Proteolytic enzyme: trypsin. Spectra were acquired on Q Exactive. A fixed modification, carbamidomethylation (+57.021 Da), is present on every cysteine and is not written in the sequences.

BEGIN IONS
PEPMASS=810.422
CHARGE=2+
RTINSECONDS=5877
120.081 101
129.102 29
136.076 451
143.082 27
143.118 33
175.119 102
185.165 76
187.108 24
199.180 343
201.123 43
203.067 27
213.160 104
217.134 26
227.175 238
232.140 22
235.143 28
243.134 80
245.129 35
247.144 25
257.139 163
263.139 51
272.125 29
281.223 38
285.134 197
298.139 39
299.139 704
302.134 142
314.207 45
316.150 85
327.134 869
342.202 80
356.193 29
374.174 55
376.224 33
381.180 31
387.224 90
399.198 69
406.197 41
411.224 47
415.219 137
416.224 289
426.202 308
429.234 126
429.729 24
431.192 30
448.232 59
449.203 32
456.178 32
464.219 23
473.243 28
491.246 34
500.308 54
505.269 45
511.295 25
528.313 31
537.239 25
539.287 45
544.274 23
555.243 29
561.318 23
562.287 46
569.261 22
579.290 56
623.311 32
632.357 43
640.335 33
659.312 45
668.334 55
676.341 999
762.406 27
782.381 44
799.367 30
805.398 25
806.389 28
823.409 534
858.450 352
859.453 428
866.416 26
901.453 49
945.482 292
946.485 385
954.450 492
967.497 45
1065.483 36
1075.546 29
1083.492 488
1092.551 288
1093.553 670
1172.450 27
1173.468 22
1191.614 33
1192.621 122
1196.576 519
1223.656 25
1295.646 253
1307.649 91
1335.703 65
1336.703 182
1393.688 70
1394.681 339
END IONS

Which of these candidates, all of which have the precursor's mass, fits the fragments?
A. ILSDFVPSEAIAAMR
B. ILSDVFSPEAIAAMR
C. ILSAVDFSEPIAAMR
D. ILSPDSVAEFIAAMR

Option: B; peptide: ILSDVFSPEAIAAMR.

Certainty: 99%
Fragment ions:
ion	m/z
b(8)	859.45
y(8)	858.45
a(2)	199.18
y(9)	945.48
y(10)	1092.55
b(2)	227.18
internal-SDV	302.13
internal-LSDV	415.22
b(4)	429.23
y(1)	175.12
immonium F	120.08
internal-LSD	316.15
y(13)	1393.69
y(4)	448.23
b(4)-H2O	411.22
b(3)	314.21
y(6)	632.36
internal-PEA	298.14
y(11)	1191.61
internal-SDVF	449.20
y(9)++	473.24
b(7)	762.41
y(8)++	429.73
y(5)	561.32